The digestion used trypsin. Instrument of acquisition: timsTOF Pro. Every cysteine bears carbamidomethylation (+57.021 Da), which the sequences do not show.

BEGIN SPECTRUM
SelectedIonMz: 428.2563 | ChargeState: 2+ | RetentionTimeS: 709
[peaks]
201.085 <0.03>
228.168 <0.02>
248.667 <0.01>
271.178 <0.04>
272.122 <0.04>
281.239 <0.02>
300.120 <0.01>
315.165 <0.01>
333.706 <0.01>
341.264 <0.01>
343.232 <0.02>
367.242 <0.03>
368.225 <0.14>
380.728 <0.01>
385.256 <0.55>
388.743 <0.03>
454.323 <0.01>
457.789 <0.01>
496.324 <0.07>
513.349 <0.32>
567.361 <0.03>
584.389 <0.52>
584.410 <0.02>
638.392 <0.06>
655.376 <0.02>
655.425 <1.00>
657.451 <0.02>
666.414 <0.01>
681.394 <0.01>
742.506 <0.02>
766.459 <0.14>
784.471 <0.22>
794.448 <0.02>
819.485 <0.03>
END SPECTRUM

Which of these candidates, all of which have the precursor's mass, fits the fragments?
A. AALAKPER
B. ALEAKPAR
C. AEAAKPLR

Option C. Series b and y, matched ions: 2 for A, 2 for B and 8 for C.

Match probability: 99%
What each peak is:
ion	m/z
y3 +PLR	385.256
y4 +K	513.349
y5 +A	584.389
y6 +A	655.425
y7 +E	784.471
b2 +AE	201.085
b3 +A	272.122
b7	681.394
y2-NH3	271.178
y3-H2O	367.242
y3-NH3	368.225
y4-NH3	496.324
y4-NH3^2+	248.667
y5-NH3	567.361
y6-NH3	638.392
y7-H2O	766.459